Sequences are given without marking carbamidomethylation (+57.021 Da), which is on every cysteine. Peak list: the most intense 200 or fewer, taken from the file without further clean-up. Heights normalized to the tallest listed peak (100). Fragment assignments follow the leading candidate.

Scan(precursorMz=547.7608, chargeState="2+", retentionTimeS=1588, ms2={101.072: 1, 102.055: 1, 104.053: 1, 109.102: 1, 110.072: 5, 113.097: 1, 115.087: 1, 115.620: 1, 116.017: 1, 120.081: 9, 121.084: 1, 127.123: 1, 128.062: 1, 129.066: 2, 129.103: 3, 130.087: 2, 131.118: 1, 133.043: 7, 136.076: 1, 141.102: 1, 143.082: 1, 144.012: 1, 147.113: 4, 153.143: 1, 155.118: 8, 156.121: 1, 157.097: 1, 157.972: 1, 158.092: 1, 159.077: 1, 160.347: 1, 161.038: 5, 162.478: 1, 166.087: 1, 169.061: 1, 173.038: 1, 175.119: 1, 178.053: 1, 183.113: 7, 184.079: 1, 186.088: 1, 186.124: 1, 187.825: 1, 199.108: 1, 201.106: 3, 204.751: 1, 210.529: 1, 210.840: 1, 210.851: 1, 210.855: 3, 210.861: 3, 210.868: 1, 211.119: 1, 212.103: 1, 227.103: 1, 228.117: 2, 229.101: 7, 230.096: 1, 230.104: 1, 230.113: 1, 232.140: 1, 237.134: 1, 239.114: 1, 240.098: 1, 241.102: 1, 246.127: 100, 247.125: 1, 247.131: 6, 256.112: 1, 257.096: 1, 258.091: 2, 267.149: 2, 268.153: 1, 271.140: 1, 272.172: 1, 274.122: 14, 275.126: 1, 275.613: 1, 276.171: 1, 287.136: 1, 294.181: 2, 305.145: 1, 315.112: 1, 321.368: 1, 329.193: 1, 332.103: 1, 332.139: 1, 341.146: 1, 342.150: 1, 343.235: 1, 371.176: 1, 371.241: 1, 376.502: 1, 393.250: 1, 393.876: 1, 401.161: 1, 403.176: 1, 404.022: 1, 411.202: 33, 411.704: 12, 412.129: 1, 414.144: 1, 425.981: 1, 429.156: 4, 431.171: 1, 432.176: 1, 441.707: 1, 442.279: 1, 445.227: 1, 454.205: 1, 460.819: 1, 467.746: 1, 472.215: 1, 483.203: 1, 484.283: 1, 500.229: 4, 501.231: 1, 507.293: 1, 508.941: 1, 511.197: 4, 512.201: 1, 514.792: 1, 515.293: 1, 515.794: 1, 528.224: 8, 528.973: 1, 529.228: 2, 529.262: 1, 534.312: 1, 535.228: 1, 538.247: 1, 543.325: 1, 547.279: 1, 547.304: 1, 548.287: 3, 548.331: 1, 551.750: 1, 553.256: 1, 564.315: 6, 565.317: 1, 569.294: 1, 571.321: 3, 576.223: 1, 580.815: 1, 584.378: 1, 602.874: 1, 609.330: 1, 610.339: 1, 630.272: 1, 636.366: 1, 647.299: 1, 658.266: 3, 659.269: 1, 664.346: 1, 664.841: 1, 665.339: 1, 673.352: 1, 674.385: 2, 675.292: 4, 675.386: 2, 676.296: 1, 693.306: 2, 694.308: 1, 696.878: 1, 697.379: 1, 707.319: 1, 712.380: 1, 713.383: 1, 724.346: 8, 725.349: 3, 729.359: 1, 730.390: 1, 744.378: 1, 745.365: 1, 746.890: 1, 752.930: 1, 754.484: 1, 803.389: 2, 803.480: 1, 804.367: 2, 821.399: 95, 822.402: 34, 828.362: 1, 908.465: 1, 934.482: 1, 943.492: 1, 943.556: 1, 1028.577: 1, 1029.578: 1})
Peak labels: 147.11 -> y1 +K; 294.18 -> y2 +F; 393.25 -> y3 +V; 507.29 -> y4 +N; 564.32 -> y5 +G; 724.35 -> y6 +C; 821.40 -> y7 +P; 411.20 -> y7^2; 934.48 -> y8 +L; 467.75 -> y8^2; 274.12 -> b2 +CL; 371.18 -> b3 +P; 129.10 -> y1-18; 130.09 -> y1-17; 276.17 -> y2-18; 707.32 -> y6-17; 804.37 -> y7-17; 256.11 -> b2-18; 133.04 -> a1; 246.13 -> a2; 230.10 -> internal PC-28; 258.09 -> internal PC; 271.14 -> internal GNV; 315.11 -> internal PCG; 332.10 -> internal CGN; 429.16 -> internal PCGN; 431.17 -> internal CGNV; 528.22 -> internal PCGNV; 675.29 -> internal PCGNVF; 120.08 -> imm. F; 121.08 -> imm. F isotope; 247.13 -> a2 isotope; 275.13 -> b2 isotope; 411.70 -> y7^2 isotope; 432.18 -> internal CGNV isotope; 529.23 -> internal PCGNV isotope; 565.32 -> y5 isotope; 676.30 -> internal PCGNVF isotope; 725.35 -> y6 isotope; 822.40 -> y7 isotope
Match: CLPCGNVFK
Conf.: 99%
Other possibilities: -
Formula: C47H75N13O13S2
Intensity explained: 76%
Precursor neutral mass: 1093.507 Da

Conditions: The material is from Homo sapiens. Enzyme used for proteolysis: trypsin. Spectra were acquired by HCD fragmentation.